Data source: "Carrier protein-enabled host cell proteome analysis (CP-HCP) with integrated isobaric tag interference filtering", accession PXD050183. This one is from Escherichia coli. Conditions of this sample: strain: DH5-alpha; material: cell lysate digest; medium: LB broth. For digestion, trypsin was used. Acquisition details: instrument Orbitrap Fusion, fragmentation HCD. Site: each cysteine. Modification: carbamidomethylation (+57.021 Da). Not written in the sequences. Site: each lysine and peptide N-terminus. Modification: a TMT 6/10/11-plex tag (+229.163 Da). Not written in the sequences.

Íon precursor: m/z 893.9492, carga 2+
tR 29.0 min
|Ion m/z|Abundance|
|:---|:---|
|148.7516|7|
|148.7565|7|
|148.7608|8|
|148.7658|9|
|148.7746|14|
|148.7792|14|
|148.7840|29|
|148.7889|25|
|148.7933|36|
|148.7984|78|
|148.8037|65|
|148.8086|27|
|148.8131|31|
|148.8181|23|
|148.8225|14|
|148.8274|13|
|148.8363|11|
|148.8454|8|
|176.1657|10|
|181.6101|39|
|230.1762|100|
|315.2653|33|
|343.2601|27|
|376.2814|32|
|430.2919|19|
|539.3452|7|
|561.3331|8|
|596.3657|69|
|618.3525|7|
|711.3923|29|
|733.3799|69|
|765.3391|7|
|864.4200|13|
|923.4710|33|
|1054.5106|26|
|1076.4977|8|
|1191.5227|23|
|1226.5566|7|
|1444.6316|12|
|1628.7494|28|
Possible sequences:
#1 ISMGDMPDDGYK, probability 0.99
Modifications: only the fixed ones | Molecular formula: C71[13C]8H125N15[15N]2O25S2 | Calculated monoisotopic mass: 1785.8683 Da | Cleavages seen: 10 of 11 | Protein: Putative glucose-6-phosphate 1-epimerase (yeaD, P39173) | Neutral mass: 1785.884 Da
Annotation: 376.2814 y1 | 539.3452 y2 | 596.3657 y3 | 711.3923 y4 | 923.4710 y6 | 1054.5106 y7 | 1226.5566 y9 | 1444.6316 y11 | 343.2601 b1 | 430.2919 b2 | 561.3331 b3 | 618.3525 b4 | 733.3799 b5 | 864.4200 b6 | 1076.4977 b8 | 1191.5227 b9 | 315.2653 a1